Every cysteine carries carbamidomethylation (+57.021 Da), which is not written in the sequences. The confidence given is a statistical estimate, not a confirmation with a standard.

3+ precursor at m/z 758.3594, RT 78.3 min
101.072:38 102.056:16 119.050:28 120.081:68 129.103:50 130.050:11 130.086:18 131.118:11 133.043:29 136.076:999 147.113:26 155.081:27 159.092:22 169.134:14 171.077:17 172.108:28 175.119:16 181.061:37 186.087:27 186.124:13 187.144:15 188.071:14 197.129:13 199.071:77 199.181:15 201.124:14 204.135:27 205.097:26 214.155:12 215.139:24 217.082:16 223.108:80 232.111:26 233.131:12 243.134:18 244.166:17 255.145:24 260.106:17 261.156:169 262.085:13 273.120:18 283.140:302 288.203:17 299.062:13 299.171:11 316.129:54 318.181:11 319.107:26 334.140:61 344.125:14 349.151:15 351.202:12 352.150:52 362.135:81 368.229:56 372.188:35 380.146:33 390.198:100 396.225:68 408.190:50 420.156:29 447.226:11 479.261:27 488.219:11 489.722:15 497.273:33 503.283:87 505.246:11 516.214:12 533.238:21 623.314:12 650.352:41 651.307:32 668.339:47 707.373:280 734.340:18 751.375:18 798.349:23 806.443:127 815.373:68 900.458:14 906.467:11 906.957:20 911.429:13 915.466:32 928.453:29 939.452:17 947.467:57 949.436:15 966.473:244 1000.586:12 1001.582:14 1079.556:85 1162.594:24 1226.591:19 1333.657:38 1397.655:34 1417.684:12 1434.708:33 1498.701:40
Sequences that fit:
* (+42.01)-SSYPGQITGNM(+15.99)ICVGFLEGGK	strong
PTMs: acetylation on the N-terminus and oxidation on M11 | Formula: C98H153N25O33S2 | Monoisotopic mass: 2272.0504 Da | Mass error: +2.6 ppm | Intensity explained: 77% | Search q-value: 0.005 | Protein: Trypsin (P00761) | Position in protein: 158-178 | Observed mass: 2272.056 Da | Stretches of unproven order: P4-I7, G9-N10
Peaks accounted for:
101.07	Q immonium
102.06	a_1
120.08	F immonium
129.10	y_1-H2O
130.05	b_1
130.09	y_1-NH3
133.04	C(cam) immonium
136.08	Y immonium
147.11	y_1
155.08	int. PG
186.09	int. GQ
186.12	y_2-H2O
187.14	int. IT-CO
197.13	int. IT-H2O
199.07	b_2-H2O
204.14	y_2
205.10	int. GF
215.14	int. IT
217.08	b_2
232.11	int. CV-CO
243.13	int. LE
260.11	int. CV
261.16	y_3
262.09	int. NM(+15.99)
273.12	int. TGN
283.14	int. PGQ
299.17	int. GQI
318.18	int. GFL
319.11	int. GNM(+15.99)
352.15	a_3
362.14	b_3-H2O
372.19	y_4-H2O
380.15	b_3
390.20	y_4
396.23	int. PGQI
420.16	int. TGNM(+15.99)
447.23	int. GFLE
497.27	int. PGQIT
503.28	y_5
516.21	b_5-H2O
650.35	y_6
707.37	y_7
806.44	y_8
915.47	y_18-CH4SO++
947.47	y_18++
966.47	y_9
1079.56	y_10
1162.59	y_11-CH4SO
1226.59	y_11
1333.66	y_13-CH4SO
1397.66	y_13
1434.71	y_14-CH4SO
1498.70	y_14

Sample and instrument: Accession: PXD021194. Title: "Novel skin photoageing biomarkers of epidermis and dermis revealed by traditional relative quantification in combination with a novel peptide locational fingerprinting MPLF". Species sampled: Homo sapiens. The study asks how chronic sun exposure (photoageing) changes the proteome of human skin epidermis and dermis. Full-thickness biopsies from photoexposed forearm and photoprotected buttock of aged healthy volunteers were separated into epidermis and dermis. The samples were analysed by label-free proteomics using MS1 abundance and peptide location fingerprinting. Sample conditions: material: skin epidermis. The proteins were cleaved with trypsin. Mass spectrometer Q Exactive, fragmentation HCD.